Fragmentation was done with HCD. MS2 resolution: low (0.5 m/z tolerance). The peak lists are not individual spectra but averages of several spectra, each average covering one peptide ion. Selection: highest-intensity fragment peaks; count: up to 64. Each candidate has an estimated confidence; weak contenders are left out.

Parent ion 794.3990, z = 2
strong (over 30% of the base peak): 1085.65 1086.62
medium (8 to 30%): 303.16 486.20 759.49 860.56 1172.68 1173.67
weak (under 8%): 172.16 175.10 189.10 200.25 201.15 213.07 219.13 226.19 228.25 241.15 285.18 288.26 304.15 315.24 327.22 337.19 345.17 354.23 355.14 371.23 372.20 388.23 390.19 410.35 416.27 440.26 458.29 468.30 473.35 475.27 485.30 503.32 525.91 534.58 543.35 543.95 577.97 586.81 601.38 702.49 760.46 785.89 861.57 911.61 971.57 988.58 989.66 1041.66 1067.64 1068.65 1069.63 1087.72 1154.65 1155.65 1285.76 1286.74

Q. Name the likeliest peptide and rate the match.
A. MGNLSPQTGTQGQIR - 99%

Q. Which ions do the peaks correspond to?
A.
* 175.10 = y1
* 189.10 = b2
* 285.18 = b3-H2O
* 288.26 = y2
* 303.16 = b3
* 388.23 = a4
* 473.35 = y4
* 475.27 = a5
* 485.30 = b5-H2O
* 486.20 = b5-NH3
* 503.32 = b5
* 543.35 = y10++
* 601.38 = y5
* 702.49 = y6
* 759.49 = y7
* 760.46 = y7 isotope
* 860.56 = y8
* 861.57 = y8 isotope
* 971.57 = y9-NH3
* 988.58 = y9
* 989.66 = y9 isotope
* 1067.64 = y10-H2O
* 1068.65 = y10-NH3
* 1069.63 = y10-NH3 isotope
* 1085.65 = y10
* 1086.62 = y10 isotope
* 1172.68 = y11
* 1173.67 = y11 isotope
* 1285.76 = y12
* 1286.74 = y12 isotope

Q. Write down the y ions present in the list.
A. y1, y2, y4, y5, y6, y7, y8, y9, y10, y11 and y12.

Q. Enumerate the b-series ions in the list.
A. b2, b3 and b5.

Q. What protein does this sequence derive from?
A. Peroxidase 66 (PER66, A5H454), residues 298 to 312.